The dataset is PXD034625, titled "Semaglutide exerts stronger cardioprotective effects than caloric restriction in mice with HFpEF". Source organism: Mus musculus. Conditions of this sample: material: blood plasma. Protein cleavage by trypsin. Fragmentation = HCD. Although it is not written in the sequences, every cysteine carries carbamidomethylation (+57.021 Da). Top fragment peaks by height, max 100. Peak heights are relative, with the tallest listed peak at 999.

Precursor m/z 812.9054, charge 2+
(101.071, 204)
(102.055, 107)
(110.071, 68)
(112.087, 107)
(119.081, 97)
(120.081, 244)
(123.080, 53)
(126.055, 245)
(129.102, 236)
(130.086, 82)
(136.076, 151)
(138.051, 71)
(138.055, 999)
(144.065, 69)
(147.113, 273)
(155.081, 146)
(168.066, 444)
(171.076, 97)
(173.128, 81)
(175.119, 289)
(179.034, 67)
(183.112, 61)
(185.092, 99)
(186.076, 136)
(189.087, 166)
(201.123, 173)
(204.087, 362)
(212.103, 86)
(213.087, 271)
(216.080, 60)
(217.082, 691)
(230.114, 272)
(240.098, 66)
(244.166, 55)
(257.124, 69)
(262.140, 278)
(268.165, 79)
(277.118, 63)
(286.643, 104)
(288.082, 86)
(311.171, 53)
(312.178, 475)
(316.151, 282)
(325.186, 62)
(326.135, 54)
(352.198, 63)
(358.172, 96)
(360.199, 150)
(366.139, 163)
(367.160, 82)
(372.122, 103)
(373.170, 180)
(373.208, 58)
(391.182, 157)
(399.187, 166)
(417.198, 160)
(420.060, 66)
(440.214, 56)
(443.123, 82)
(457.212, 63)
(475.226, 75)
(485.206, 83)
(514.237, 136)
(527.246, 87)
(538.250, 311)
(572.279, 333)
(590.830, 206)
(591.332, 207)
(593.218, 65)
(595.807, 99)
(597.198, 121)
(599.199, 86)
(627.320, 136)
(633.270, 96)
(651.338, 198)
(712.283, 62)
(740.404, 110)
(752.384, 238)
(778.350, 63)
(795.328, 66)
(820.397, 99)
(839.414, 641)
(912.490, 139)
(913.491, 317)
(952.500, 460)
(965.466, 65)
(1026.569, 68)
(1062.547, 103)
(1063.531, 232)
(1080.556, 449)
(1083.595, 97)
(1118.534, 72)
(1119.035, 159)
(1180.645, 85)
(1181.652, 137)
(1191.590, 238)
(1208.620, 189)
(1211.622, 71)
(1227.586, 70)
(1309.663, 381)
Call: TDVTQQLSTLFQ[Deamidated]DK
ID confidence: 0.99
Competing matches: -
Modifications: deamidation on Q12
Formula: C70H113N17O27
Theoretical neutral mass: 1623.7992 Da
Precursor mass error: -1.8 ppm
Intensity explained: 41%
Protein: Apolipoprotein A-IV (Apoa4, P06728)
Taxon: Mus musculus
Measured neutral mass: 1623.796 Da
Order not fixed by the main ion series: T1-D2
Marked peaks: 101.071 (Imm-Q) | 120.081 (Imm-F) | 129.102 (y1-H2O) | 130.086 (y1-NH3) | 147.113 (y1) | 189.087 (a2) | 217.082 (b2) | 262.140 (y2) | 316.151 (b3) | 358.172 (int. TQQ) | 373.170 (y3-H2O) | 391.182 (y3) | 399.187 (b4-H2O) | 417.198 (b4) | 527.246 (b5-H2O) | 538.250 (y4) | 595.807 (y10-H2O(2+)) | 651.338 (y5) | 752.384 (y6) | 839.414 (y7) | 952.500 (y8) | 1062.547 (y9-H2O) | 1063.531 (y9-NH3) | 1080.556 (y9) | 1191.590 (y10-NH3) | 1208.620 (y10) | 1309.663 (y11)